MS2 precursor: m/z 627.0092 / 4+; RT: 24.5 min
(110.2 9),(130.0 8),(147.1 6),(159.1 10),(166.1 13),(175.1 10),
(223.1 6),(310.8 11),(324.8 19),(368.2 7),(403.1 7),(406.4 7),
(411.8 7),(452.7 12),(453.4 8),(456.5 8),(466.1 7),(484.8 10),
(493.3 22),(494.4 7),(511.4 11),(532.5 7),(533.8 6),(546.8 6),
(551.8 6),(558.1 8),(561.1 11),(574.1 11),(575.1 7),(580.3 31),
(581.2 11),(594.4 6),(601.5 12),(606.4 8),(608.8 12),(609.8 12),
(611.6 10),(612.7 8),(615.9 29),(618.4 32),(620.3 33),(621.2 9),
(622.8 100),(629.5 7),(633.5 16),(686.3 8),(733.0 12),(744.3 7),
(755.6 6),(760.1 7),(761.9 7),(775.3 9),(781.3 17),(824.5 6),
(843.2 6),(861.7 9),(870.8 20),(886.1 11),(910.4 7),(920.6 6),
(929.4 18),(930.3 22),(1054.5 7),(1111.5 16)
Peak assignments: nothing assigned
Best hit: none found

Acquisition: The sample derives from Homo sapiens. Conditions of this sample: material: neuron-derived exosomes from blood plasma; clinical group: Parkinson disease; extract: L1CAM immunocapture, S-trap tryptic digest. The enzyme used for digestion was trypsin. Spectra were recorded on Orbitrap Fusion using HCD fragmentation. Low-resolution MS/MS; allow 0.5 m/z on fragment masses.